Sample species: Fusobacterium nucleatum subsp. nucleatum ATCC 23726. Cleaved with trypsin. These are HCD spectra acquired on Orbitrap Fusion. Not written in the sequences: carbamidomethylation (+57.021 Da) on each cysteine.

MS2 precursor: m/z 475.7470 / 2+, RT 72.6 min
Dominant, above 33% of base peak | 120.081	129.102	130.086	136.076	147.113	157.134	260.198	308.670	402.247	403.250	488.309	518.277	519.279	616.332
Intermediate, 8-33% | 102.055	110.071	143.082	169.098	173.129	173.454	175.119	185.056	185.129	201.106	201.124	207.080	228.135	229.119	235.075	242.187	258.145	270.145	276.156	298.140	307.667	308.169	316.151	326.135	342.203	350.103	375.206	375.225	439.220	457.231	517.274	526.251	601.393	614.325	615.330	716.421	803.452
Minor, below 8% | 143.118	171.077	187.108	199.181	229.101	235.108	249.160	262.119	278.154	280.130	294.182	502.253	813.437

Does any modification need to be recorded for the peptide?
Yes, specifically oxidation on M1.

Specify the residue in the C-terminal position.
Lysine (K)

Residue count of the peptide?
Residues: 8.

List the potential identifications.
M(+15.99)SDLLDLK
Confidence: 99%

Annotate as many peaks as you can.
129.102 y1-H2O; 130.086 y1-NH3; 147.113 y1; 171.077 b2-CH4SO; 207.080 a2; 235.075 b2; 242.187 y2-H2O; 260.198 y2; 298.140 internal SDL-H2O; 316.151 internal SDL; 342.203 internal DLL; 350.103 b3; 375.225 y3; 457.231 internal DLLD; 488.309 y4; 601.393 y5; 716.421 y6; 803.452 y7

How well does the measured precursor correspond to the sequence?
The expected m/z is 475.7468, making the error +0.4 ppm.

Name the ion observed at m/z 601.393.
At m/z 601.393: y5, corresponding to the last 5 residues (LLDLK), charge 1+.

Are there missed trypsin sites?
Zero.

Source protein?
Adenylosuccinate synthetase (purA, O68581), residues 146 to 153.